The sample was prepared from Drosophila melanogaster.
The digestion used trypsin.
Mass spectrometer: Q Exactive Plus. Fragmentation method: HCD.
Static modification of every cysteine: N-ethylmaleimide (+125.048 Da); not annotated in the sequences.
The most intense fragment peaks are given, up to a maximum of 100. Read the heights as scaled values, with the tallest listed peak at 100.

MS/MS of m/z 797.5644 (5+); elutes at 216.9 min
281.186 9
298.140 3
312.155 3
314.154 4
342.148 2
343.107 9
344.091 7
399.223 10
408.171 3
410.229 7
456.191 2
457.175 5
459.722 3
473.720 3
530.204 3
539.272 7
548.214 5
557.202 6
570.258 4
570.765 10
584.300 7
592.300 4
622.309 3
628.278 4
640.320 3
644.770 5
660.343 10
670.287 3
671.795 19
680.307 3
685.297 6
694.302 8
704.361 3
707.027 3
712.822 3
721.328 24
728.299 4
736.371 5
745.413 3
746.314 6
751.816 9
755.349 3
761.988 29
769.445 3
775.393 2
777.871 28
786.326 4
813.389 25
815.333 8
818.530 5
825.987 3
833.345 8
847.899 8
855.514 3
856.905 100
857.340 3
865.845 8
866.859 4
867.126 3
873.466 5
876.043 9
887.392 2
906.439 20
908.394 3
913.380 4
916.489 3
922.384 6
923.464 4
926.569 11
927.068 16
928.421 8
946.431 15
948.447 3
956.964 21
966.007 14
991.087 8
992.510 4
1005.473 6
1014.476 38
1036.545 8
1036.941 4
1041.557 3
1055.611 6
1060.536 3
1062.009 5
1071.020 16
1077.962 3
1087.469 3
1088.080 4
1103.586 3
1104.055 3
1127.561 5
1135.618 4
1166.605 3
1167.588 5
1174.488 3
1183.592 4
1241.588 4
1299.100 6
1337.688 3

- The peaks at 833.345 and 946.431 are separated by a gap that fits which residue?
  The spacing of 113.086 matches leucine or isoleucine (L/I), whose residue mass is 113.084.

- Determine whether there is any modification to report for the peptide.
  Yes. Modification list: oxidation on M2.

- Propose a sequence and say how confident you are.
  EM(ox)RDPTSICNVDCLLDTVSALVSDCDHESLRR 0.99

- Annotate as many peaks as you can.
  {"856.905": "y14++", "1014.476": "y17++", "777.871": "y12++", "813.389": "y13++", "721.328": "y11++", "956.964": "y16++", "906.439": "y15++", "671.795": "y10++", "1071.020": "y18++", "946.431": "b8", "399.223": "y6++", "570.765": "y8++", "343.107": "internal CN", "751.816": "b12++", "865.845": "b13++", "833.345": "b7", "928.421": "b8-H2O", "815.333": "b7-H2O", "847.899": "y14-H2O++", "694.302": "b11++", "344.091": "internal DC", "922.384": "b14++", "1005.473": "y17-H2O++", "557.202": "internal CNVD", "685.297": "b11-H2O++", "746.314": "b6", "1299.100": "y21++", "457.175": "internal DCL", "1127.561": "y19++", "644.770": "b10++", "1062.009": "y18-H2O++", "548.214": "b4", "628.278": "y9++", "728.299": "b6-H2O", "913.380": "b14-H2O++", "314.154": "internal IC-CO", "1241.588": "y20++", "570.258": "internal DCLL", "948.447": "y16-NH3++", "857.340": "b13-NH3++", "530.204": "b4-H2O", "473.720": "b8++", "1174.488": "b9", "1077.962": "b17-H2O++", "408.171": "b7-H2O++", "456.191": "internal ICN", "342.148": "internal IC"}

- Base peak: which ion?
  Ion: y14++. m/z: 856.905. Corresponds to the last 14 residues (SALVSDCDHESLRR), charge 2+.

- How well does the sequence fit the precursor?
  The deviation from the calculated m/z of 797.5634 is +1.3 ppm.